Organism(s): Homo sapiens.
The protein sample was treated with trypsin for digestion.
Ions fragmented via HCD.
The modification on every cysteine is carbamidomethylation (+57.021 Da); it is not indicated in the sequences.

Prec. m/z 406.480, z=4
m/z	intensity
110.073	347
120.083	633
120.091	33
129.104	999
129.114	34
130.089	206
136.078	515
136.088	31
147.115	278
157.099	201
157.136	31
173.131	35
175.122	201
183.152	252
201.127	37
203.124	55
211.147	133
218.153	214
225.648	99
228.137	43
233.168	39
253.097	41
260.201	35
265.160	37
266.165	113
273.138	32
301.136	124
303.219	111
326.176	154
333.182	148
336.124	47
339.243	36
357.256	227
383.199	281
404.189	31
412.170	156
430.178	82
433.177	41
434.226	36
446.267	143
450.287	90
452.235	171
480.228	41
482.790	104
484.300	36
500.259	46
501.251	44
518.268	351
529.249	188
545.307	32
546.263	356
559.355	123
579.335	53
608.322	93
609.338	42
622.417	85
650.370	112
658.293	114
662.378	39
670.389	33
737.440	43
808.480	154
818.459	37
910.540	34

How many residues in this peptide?
Number of residues: 15.

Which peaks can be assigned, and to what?
110.073	immonium H
129.104	y1-H2O
130.089	y1-NH3
136.078	immonium Y
147.115	y1
183.152	a2
211.147	b2
228.137	int GVA
260.201	y2
326.176	b3
336.124	int DGY
339.243	y3-H2O
357.256	y3
383.199	b4
452.235	int ADHK
482.790	y9++
518.268	a5
546.263	b5
622.417	y5
737.440	y6
808.480	y7

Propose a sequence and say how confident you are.
  PLDGYLGVADHKPLK | 0.99

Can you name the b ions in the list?
b2, b3, b4 and b5.

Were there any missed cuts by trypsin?
Zero missed sites.